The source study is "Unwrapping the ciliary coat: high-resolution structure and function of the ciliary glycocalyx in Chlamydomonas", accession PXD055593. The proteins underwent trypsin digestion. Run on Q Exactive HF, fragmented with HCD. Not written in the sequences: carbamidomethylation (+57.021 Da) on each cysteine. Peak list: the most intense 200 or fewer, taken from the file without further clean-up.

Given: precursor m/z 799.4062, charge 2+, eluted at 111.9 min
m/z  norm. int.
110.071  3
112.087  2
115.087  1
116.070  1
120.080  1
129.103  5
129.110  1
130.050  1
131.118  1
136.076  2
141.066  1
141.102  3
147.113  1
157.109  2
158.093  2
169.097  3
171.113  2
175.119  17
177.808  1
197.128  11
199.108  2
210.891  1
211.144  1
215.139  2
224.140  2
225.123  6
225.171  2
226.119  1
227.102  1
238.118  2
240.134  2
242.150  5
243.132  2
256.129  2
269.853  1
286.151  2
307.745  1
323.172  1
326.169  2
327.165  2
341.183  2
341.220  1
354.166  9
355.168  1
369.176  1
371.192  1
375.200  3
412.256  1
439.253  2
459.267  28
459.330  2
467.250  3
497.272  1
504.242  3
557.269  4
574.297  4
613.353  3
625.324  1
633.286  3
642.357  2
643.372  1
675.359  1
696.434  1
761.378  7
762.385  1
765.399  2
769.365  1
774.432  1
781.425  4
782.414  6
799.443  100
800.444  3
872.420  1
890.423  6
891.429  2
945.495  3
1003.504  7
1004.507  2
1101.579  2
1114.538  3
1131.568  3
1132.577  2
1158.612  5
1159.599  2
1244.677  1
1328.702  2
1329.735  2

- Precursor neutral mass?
  By the relation M = (m/z − 1.00728) × 2, M is 1596.798 Da.

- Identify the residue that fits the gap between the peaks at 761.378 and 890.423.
  The gap is 129.045, which matches glutamate (E), residue mass 129.043.

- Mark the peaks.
  175.119 -> y1, 375.200 -> y3, 504.242 -> y4, 633.286 -> y5, 761.378 -> y6, 890.423 -> y7, 1003.504 -> y8, 1131.568 -> y9, 225.123 -> b2, 354.166 -> b3, 467.250 -> b4, 157.109 -> y1-18, 158.093 -> y1-17, 286.151 -> y2-18, 1114.538 -> y9-17, 197.128 -> a2, 326.169 -> a3, 439.253 -> a4, 371.192 -> internal ELQ, 112.087 -> imm R-17, 355.168 -> b3 isotope, 762.385 -> y6 isotope, 891.429 -> y7 isotope, 1004.507 -> y8 isotope, 1132.577 -> y9 isotope

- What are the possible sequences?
  (pyro)-QLELQLEKEEAER (prob. 0.99)

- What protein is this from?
  Uncharacterized protein (CHLRE_16g682850v5, A0A2K3CUY1), residues 107 to 119.

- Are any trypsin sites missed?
  Cleavage was missed after K8, for a total of 1.